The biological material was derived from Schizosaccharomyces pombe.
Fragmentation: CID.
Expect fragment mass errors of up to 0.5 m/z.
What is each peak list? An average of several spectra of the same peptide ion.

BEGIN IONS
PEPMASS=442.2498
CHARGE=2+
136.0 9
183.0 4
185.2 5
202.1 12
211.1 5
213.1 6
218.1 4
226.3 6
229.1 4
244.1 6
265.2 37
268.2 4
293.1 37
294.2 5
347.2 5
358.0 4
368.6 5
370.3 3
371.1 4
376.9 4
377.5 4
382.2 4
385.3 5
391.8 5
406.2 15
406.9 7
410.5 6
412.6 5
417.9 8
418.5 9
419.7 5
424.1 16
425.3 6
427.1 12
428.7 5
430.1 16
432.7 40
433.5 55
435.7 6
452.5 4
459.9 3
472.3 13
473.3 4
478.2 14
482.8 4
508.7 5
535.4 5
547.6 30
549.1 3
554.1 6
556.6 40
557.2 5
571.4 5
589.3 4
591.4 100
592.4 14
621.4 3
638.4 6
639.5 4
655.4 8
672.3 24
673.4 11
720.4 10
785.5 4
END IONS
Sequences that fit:
1. YELFLAK (prob. 85%)
Modifications: none
Formula: C44H66N8O11
Theoretical neutral mass: 882.4851 Da
Share of listed intensity explained: 39%
From protein: Phospholipid scramblase family protein C343.06c (SPAC343.06c, Q9UT84)
Organism: Schizosaccharomyces pombe
Order not shown by the fragments: F4-L5, A6-K7
Fragment assignments: 218.1 (y2), 265.2 (a2), 293.1 (b2), 406.2 (b3), 433.5 (p-H2O 2+), 478.2 (y4), 591.4 (y5), 592.4 (y5 M+1), 720.4 (y6)